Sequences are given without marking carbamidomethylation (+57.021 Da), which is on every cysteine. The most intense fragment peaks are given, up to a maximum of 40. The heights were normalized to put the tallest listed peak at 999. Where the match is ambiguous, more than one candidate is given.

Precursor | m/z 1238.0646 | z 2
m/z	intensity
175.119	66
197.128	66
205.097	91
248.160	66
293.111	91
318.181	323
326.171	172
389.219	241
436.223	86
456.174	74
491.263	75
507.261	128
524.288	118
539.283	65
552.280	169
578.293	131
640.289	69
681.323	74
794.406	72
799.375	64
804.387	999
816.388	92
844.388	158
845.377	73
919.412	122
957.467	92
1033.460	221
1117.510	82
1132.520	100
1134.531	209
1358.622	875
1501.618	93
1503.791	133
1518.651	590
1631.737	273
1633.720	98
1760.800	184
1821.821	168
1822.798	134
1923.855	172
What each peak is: y2 +TK (248.16) | y4 +GW (491.26) | y5 +S (578.29) | y7 +PE (804.39) | y8 +D (919.41) | y9 +N (1033.46) | y10 +V (1132.52) | y12 +PE (1358.62) | y13 +C (1518.65) | y14 +I (1631.74) | y15 +E (1760.80) | y16 +Y (1923.86) | b2 +GF (205.10) | b3 +L (318.18) | b4 +A (389.22) | b5 +Y (552.28) | b7 +YE (844.39) | b8 +I (957.47) | b9 +C (1117.51) | y13-NH3 (1501.62) | a5 (524.29) | a7 (816.39) | int(YE) (293.11) | int(PEV) (326.17) | int(YYE) (456.17)
Top candidate: GFLAYYEICPEVNDPESGWTK, probability 0.99
Mods: only the fixed ones
Matched intensity: 79%
Organism: Nasonia vitripennis
Neutral mass: 2474.115 Da
Residues whose order the peaks leave open: G1-F2, P10-E11, P15-E16, G18-W19, T20-K21

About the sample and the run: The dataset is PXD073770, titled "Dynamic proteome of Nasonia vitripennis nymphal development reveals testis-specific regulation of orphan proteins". Organism: Nasonia vitripennis. Proteolysis was carried out with trypsin. Instrument for these spectra: Q Exactive HF.